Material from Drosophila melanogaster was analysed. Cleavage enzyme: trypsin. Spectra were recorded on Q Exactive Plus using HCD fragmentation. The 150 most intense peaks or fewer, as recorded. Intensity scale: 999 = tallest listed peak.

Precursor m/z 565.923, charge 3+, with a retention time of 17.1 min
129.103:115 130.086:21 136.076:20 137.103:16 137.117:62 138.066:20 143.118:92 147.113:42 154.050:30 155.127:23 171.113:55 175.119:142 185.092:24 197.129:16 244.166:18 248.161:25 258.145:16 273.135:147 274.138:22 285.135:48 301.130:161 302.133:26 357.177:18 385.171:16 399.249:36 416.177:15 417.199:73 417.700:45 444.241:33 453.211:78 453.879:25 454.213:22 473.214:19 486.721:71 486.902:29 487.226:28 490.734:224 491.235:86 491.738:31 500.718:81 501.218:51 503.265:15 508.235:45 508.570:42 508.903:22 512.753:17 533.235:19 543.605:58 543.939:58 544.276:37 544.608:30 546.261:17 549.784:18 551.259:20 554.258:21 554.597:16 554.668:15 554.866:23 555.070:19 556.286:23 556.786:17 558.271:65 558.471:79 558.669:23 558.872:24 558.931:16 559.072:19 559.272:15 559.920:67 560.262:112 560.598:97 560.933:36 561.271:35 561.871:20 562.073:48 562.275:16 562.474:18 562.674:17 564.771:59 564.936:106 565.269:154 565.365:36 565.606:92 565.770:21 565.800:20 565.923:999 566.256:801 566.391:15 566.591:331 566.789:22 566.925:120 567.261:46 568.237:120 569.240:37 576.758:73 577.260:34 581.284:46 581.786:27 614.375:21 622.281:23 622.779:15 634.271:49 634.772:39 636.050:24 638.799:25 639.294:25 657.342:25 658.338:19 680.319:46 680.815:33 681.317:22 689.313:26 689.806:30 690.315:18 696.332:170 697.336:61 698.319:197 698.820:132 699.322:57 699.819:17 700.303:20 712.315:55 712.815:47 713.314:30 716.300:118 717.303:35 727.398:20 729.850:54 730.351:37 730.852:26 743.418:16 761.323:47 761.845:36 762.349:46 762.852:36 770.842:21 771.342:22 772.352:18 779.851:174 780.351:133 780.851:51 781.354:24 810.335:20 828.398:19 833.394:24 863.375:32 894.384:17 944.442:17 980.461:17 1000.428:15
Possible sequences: {"HYKDGDFHKDYDR": 0.99}
Molecular formula: C75H102N22O24 | Monoisotopic mass: 1694.7437 Da | Intensity explained: 61% | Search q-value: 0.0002 | Neutral mass: 1694.747 Da | Order taken from the database: G5-D6, Y11-D12
Peak assignments: 565.923 [prec^3+] | 566.256 [prec^3+ isotope] | 566.591 [prec^3+ 2nd isotope] | 490.734 [y7^2+] | 698.319 [y11^2+] | 779.851 [y12^2+] | 696.332 [y5] | 301.130 [b2] | 273.135 [a2] | 175.119 [y1] | 780.351 [y12^2+ isotope] | 698.820 [y11^2+ isotope] | 566.925 [prec^3+ 3rd isotope] | 568.237 [y4] | 716.300 [b6] | 491.235 [y7^2+ isotope] | 500.718 [b8^2+] | 453.211 [y3] | 417.199 [y6^2+] | 576.758 [y9^2+] | 559.920 [prec-H2O^3+] | 697.336 [y5 isotope] | 699.322 [y11^2+ 2nd isotope] | 501.218 [b8^2+ isotope] | 780.851 [y12^2+ 2nd isotope] | 634.271 [y10^2+] | 285.135 [FH internal] | 761.323 [b12^2+] | 417.700 [y6^2+ isotope] | 634.772 [y10^2+ isotope] | 569.240 [y4 isotope] | 717.303 [b6 isotope] | 577.260 [y9^2+ isotope] | 863.375 [b7] | 491.738 [y7^2+ 2nd isotope] | 689.806 [y11-NH3^2+] | 302.133 [b2 isotope] | 689.313 [y11-H2O^2+] | 781.354 [y12^2+ 3rd isotope] | 833.394 [y6] | 622.281 [b10^2+] | 454.213 [y3 isotope] | 274.138 [a2 isotope] | 771.342 [y12-H2O^2+ isotope] | 770.842 [y12-H2O^2+] | 136.076 [Y immonium] | 980.461 [y7] | 699.819 [y11^2+ 3rd isotope] | 416.177 [KDGD internal] | 1000.428 [b8] | 622.779 [b10^2+ isotope]